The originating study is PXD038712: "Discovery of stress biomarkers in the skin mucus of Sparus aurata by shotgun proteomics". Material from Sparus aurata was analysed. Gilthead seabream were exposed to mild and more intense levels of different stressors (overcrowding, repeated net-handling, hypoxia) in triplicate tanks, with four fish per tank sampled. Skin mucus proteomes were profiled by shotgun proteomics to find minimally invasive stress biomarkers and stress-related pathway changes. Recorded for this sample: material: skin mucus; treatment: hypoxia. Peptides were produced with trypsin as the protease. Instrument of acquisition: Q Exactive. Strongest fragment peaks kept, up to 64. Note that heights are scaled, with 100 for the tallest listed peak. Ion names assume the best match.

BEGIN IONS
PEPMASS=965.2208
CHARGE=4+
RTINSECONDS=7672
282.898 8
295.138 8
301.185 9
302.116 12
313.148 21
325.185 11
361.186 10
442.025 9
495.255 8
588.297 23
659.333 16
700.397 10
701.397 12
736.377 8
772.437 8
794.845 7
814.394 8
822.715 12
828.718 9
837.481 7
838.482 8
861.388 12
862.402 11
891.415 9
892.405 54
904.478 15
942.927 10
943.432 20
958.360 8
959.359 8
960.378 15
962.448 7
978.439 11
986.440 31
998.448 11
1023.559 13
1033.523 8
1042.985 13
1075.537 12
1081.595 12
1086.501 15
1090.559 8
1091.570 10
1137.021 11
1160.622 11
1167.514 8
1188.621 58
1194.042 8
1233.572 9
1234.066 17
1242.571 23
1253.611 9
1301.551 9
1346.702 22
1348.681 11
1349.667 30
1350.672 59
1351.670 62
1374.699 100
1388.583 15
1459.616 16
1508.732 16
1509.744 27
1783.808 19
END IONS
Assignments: 295.14 (internal PNT-H2O); 313.15 (internal PNT); 325.19 (internal PVQ); 588.30 (y5); 659.33 (y6); 736.38 (b12²⁺); 828.72 (y24³⁺); 861.39 (y8); 892.41 (y17²⁺); 942.93 (y18²⁺); 943.43 (y18²⁺ 13C); 962.45 (b8); 986.44 (y19²⁺); 998.45 (y9); 1042.99 (y20²⁺); 1075.54 (b9); 1086.50 (y21²⁺); 1137.02 (y22²⁺); 1160.62 (a10); 1188.62 (b10); 1194.04 (y23²⁺); 1233.57 (y24-H2O²⁺); 1234.07 (y24-NH3²⁺); 1242.57 (y24²⁺); 1301.55 (y12); 1346.70 (a11); 1374.70 (b11); 1388.58 (y13); 1459.62 (y14); 1783.81 (y17)
First choice: STYPELRDILWPNTSLSTPVQASSSEHSDAPSQEK (confidence 99%)
Modifications: none; Molecular formula: C166H257N45O61; Intensity explained: 55%; Backbone bonds with an ion: 18 of 34; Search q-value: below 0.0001; Protein: Caspase-8-like (LOC115573378, A0A671WWF6); Organism: Sparus aurata; Stretches of unproven order: S1-D8, P19-Q21, S24-E26, S28-D29, P31-K35